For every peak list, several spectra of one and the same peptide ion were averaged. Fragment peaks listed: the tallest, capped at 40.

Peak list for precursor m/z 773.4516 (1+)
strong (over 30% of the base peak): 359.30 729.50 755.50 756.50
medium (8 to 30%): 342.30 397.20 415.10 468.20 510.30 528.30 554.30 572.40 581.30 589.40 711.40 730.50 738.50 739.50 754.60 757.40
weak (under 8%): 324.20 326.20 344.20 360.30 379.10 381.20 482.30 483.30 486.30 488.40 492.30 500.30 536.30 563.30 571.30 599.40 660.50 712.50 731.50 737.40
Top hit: LATELAR
Match probability: 0.99
Modifications: none
Monoisotopic mass: 772.4443 Da
Share of listed intensity explained: 54%
Ions assigned: 342.30 (y3-17) | 359.30 (y3) | 360.30 (y3 isotope) | 397.20 (b4-18) | 510.30 (b5-18) | 528.30 (b5) | 572.40 (y5-17) | 581.30 (b6-18) | 589.40 (y5) | 755.50 (precursor-18) | 756.50 (precursor-17)

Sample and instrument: The biological source of the sample is Escherichia coli. Fragmentation was done with CID. Low-resolution MS/MS; allow 0.5 m/z on fragment masses.